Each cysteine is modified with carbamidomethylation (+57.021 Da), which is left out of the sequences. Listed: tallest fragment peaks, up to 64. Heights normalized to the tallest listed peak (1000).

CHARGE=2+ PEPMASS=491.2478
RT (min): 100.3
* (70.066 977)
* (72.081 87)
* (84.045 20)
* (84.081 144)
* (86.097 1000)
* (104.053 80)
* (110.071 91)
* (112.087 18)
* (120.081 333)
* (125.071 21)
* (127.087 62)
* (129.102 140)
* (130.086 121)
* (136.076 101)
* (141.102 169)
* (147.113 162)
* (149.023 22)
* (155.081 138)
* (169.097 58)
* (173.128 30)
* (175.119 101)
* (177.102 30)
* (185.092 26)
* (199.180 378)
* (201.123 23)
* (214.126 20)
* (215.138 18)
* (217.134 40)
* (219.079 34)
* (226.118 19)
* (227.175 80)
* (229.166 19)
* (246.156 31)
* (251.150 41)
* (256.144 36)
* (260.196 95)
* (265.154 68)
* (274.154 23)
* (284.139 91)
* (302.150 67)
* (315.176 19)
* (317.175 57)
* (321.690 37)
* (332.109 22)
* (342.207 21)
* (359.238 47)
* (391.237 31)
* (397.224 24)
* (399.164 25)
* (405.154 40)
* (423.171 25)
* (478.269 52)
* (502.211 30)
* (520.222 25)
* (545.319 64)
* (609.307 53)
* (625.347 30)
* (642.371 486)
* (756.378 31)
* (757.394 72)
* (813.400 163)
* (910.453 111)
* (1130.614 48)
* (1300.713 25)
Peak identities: 70.066 Imm-P, 84.081 Imm-K-17, 86.097 Imm-L/I, 104.053 Imm-M, 120.081 Imm-F, 127.087 int(PG-28), 129.102 y_1-18, 130.086 y_1-17, 141.102 a_2, 147.113 y_1, 155.081 int(PG), 169.097 b_2, 219.079 int(MS), 226.118 b_3, 260.196 y_2, 302.150 int(PGF), 391.237 y_3, 423.171 int(GFMS), 478.269 y_4, 520.222 int(PGFMS), 609.307 y_5, 756.378 y_6, 813.400 y_7, 910.453 y_8
Proposed sequence: APGFMSMLK (confidence 0.99)
Modified residues: none
Theoretical neutral mass: 980.4823 Da
Precursor mass error: -1.3 ppm
Intensity explained: 62%
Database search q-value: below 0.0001
Protein: T-complex protein 1 subunit theta (G4VPS5)
Species: Schistosoma mansoni
Residues the ladder does not order: none

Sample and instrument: Biological source: Schistosoma mansoni. The proteins were cleaved with trypsin.